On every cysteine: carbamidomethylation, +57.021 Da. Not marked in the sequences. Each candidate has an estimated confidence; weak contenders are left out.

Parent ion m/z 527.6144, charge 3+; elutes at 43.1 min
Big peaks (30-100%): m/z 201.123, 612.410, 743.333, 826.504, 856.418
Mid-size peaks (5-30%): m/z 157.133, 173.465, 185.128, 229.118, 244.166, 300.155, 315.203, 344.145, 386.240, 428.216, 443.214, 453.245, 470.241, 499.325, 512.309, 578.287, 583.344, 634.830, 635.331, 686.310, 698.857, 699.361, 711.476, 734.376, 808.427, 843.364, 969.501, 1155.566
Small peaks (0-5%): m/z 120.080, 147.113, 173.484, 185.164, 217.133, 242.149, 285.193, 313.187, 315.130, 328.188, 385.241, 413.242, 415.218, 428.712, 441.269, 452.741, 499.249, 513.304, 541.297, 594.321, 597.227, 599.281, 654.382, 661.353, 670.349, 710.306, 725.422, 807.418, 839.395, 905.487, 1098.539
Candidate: LAGAIGEILGSEHGEK
Certainty: almost certain, 99%
Theoretical neutral mass: 1579.8206 Da
Intensity explained: 39%
Protein's organism: Schizosaccharomyces japonicus
Order taken from the database: H13-E15
Fragment matches: 147.113 is y1, 470.241 is y4, 599.281 is y5, 686.310 is y6, 743.333 is y7, 856.418 is y8, 428.712 is y8^2, 969.501 is y9, 1098.539 is y10, 1155.566 is y11, 578.287 is y11^2, 634.830 is y12^2, 670.349 is y13^2, 698.857 is y14^2, 734.376 is y15^2, 185.128 is b2, 242.149 is b3, 313.187 is b4, 725.422 is b8, 839.395 is y8-17, 594.321 is b7-18, 157.133 is a2, 285.193 is a4, 300.155 is internal IGE, 413.242 is internal IGEI, 635.331 is y12^2 isotope, 699.361 is y14^2 isotope
Likely also present: DIDVILAAPK (2+), giving 229.118 is b2, 244.166 is y2, 315.203 is y3, 344.145 is b3, 386.240 is y4, 443.214 is b4, 499.325 is y5, 612.410 is y6, 711.476 is y7, 826.504 is y8

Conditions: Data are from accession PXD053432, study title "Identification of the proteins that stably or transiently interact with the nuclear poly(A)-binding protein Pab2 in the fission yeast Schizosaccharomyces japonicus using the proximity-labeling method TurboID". The sample comes from Schizosaccharomyces japonicus. Conditions of this sample: material: vegetative cells; genotype: parental strain (untagged); treatment: no bait (parental control); extract: streptavidin enrichment of biotinylated proteins. Cleavage enzyme: trypsin. MS/MS on Orbitrap Fusion, fragmentation by HCD.